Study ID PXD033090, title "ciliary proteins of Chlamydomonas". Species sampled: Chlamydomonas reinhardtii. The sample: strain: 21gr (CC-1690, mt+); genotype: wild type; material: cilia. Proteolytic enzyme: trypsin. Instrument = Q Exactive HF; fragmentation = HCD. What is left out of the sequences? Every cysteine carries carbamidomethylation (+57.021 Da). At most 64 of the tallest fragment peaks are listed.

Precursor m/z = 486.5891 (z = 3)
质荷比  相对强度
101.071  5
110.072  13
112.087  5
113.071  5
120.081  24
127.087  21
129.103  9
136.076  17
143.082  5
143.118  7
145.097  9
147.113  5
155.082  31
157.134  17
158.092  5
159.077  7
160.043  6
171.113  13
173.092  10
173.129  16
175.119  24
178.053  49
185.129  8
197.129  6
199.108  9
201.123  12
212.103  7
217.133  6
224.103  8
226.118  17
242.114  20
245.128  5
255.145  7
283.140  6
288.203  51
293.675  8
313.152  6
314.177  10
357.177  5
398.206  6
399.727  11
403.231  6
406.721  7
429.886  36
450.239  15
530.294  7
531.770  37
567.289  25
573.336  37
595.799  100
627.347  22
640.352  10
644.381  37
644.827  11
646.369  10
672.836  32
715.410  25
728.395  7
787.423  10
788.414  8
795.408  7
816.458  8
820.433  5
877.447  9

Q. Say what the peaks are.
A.
y1+ 175.119
y5++ 293.675
y7++ 406.721
y8++ 450.239
y9++ 531.770
y10++ 567.289
y11++ 595.799
y12+++ 429.886
y13++ 672.836
b2+ 171.113
y1-NH3+ 158.092
y7-NH3+ 795.408
y7-NH3++ 398.206
a2+ 143.118
GPG internal 212.103
PGA internal 226.118
GPGA internal 283.140
imm. R-NH3 112.087
imm. Y 136.076

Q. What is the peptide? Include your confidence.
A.
  LGPGAYSPERPTGR (near certain)